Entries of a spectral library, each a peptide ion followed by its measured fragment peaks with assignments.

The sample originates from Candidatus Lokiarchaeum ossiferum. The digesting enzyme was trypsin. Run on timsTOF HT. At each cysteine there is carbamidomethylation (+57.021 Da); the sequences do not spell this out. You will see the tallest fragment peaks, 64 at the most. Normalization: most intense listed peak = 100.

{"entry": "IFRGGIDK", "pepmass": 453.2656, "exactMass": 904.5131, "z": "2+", "peakList": [[262.137, 9, "y2"], [292.125, 5], [331.212, 9], [332.195, 5], [362.208, 7], [367.208, 5], [372.198, 9], [372.210, 13], [374.133, 5], [380.217, 5, "b7 2+"], [388.747, 5], [396.720, 16, "y7 2+"], [427.243, 7], [432.240, 6, "y4"], [436.683, 5], [443.723, 5], [445.258, 4], [446.233, 8], [461.700, 4], [474.274, 5, "b4"], [475.294, 7], [487.258, 4], [489.272, 5, "y5"], [491.273, 4], [499.259, 7], [500.244, 5], [503.290, 5], [503.304, 6, "a5"], [503.315, 6], [517.276, 9], [523.267, 5], [529.269, 6], [531.260, 7], [531.298, 18], [531.309, 17, "b5"], [547.285, 48], [548.333, 5], [616.391, 97, "a6"], [627.364, 5, "b6-NH3"], [634.333, 5], [644.366, 5], [644.388, 69, "b6"], [645.371, 19, "y6"], [646.332, 41], [647.322, 6], [660.367, 16], [661.412, 8], [662.356, 6], [662.400, 5], [664.344, 9], [687.432, 21], [690.364, 16], [698.388, 6], [706.335, 31], [741.401, 8, "b7-H2O"], [759.390, 6], [759.413, 100, "b7"], [774.398, 7], [774.407, 9], [774.428, 11, "y7-H2O"], [775.413, 35, "y7-NH3"], [776.444, 17], [777.426, 37], [792.434, 75, "y7"]]}
Conf.: 99%